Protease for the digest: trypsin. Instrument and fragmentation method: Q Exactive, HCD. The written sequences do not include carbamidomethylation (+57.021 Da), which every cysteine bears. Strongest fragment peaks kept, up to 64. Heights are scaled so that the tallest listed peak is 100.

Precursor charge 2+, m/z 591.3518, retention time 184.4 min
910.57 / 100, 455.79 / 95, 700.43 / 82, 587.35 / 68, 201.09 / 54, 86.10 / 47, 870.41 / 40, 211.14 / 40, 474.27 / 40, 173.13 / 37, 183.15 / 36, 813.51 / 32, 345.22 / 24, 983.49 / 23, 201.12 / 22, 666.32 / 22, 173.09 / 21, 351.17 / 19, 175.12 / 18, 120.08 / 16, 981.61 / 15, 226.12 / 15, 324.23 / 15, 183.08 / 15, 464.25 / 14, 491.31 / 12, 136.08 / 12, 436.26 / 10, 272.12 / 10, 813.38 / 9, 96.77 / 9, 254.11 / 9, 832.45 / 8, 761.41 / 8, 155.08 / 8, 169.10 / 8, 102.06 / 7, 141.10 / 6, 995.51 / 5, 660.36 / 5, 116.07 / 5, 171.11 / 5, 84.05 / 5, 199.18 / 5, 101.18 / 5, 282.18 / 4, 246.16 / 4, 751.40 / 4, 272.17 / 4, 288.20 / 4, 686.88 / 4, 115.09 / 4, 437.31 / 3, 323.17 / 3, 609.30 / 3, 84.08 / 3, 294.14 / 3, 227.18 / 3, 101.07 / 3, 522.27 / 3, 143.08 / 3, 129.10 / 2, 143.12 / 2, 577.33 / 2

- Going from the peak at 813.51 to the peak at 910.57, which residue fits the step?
  Observed difference: 97.06. Matching residue: proline (P). Residue mass: 97.05.

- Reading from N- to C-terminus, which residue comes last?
  Arginine [R].

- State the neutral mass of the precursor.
  Neutral mass = 2 × (m/z − 1.00728) = 1180.689 Da.

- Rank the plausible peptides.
  EAAPLLLEGLR, probability 99%

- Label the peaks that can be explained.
  84.05 imm. E-H2O | 86.10 imm. L/I | 102.06 a1 | 115.09 AA-CO internal | 141.10 AP-CO internal | 143.08 AA internal | 143.12 GL-CO internal | 169.10 AP internal | 171.11 GL internal | 173.09 a2 | 175.12 y1 | 183.08 b2-H2O | 183.15 PL-CO internal | 199.18 LL-CO internal | 201.09 b2 | 211.14 PL internal | 227.18 LL internal | 254.11 b3-H2O | 272.12 b3 | 282.18 APL internal | 288.20 y2 | 324.23 PLL internal | 345.22 y3 | 351.17 b4-H2O | 437.31 PLLL internal | 455.79 y8^2 | 464.25 b5-H2O | 474.27 y4 | 491.31 y9^2 | 577.33 b6-H2O | 587.35 y5 | 700.43 y6 | 813.51 y7 | 910.57 y8 | 981.61 y9

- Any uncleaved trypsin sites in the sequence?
  None were missed.

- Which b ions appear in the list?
  b2 and b3.